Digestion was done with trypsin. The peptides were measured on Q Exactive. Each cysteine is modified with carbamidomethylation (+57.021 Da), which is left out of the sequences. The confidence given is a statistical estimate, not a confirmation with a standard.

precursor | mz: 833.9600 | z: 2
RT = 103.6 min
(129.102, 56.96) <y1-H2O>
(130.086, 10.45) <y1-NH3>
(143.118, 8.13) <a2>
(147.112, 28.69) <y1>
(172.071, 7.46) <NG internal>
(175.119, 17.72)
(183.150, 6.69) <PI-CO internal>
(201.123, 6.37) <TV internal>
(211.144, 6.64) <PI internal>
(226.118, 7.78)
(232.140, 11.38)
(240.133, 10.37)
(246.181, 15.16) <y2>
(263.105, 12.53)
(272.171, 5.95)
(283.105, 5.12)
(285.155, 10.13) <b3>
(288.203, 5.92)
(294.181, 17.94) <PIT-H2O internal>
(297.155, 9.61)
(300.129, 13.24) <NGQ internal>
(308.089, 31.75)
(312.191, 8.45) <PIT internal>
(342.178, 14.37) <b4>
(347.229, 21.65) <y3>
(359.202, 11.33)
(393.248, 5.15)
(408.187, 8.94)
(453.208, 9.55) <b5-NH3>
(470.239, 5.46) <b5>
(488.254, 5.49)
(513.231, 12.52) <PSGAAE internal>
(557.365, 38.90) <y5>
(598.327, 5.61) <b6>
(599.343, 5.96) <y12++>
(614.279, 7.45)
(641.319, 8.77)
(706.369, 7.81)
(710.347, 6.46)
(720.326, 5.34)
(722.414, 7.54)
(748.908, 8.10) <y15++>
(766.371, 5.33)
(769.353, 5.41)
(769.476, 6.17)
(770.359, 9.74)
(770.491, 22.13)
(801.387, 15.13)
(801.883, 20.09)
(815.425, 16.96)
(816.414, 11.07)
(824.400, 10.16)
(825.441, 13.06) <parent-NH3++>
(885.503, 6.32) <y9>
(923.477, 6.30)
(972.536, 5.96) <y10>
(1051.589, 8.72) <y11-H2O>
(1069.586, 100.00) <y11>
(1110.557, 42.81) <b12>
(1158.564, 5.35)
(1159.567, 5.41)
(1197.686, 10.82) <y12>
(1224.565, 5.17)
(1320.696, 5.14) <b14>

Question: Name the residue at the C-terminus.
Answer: K = lysine.

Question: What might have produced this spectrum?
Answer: GLNGQKPSGAAEPITVK (prob. 0.99)